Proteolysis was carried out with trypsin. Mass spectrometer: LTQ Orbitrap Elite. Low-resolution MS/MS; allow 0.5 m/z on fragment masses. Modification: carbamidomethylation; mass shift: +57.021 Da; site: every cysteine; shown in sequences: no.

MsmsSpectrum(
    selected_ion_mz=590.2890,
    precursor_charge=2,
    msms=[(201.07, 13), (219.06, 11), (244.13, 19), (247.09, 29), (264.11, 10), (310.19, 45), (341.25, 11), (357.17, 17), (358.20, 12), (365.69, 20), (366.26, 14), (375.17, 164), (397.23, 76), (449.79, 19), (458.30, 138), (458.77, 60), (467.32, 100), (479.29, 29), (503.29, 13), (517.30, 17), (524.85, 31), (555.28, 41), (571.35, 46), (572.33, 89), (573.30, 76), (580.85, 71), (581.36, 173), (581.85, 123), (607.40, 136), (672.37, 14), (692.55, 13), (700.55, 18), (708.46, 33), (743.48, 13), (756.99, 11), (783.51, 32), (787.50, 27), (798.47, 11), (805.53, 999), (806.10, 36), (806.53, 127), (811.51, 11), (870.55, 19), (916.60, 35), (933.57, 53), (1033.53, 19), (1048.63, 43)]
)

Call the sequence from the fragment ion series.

For precursor m/z 590.2890 and charge 2+: neutral mass 1178.563 Da.

y series from the C-terminal end, starting value H2O + H+ (19.018):
y2 310.19: +291.17 = possibly C(+57.02) + M, or K/Q + Y
y3 397.23: +87.04 = S
y5 607.40: +210.17 = possibly L/I + P
y6 708.46: +101.06 = T
y7 805.53: +97.07 = P
y8 933.57: +128.04 = K/Q
y9 1048.63: +115.06 = D
The whole peptide (MH+) lies 130.94 above the last y ion, matching M

b series, N-terminal residue first, counted from a proton (1.007):
b2 247.09: +246.08 = possibly D + M, or F + V, or M(+15.99) + V
b3 375.17: +128.08 = K/Q
b5 573.30: +198.13 = possibly P + T, or V + V
b7 783.51: +210.21 = possibly L/I + P
b9 1033.53: +250.02 = possibly H + L/I, or S + Y
(MH+ - H2O) less the final b ion: 128.03 = K/Q

The complement of y 310.19 lies 163.14 from b 1033.53: Y

Partial sequence: MD(K/Q)PT<210.21>SY(K/Q).

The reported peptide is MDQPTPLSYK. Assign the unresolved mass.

210.21 Da is PL, whose residues add up to 210.137.
The whole peptide comes to 1178.564 Da, against 1178.563 measured.

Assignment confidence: confident, 99%
Identified fragments:
m/z 247.09: b2
m/z 310.19: y2
m/z 375.17: b3
m/z 397.23: y3
m/z 458.30: y8-H2O++
m/z 467.32: y8++
m/z 524.85: y9++
m/z 555.28: b5-H2O
m/z 573.30: b5
m/z 581.36: prec-H2O++
m/z 607.40: y5
m/z 708.46: y6
m/z 783.51: b7
m/z 787.50: y7-H2O
m/z 805.53: y7
m/z 916.60: y8-NH3
m/z 933.57: y8
m/z 1033.53: b9
m/z 1048.63: y9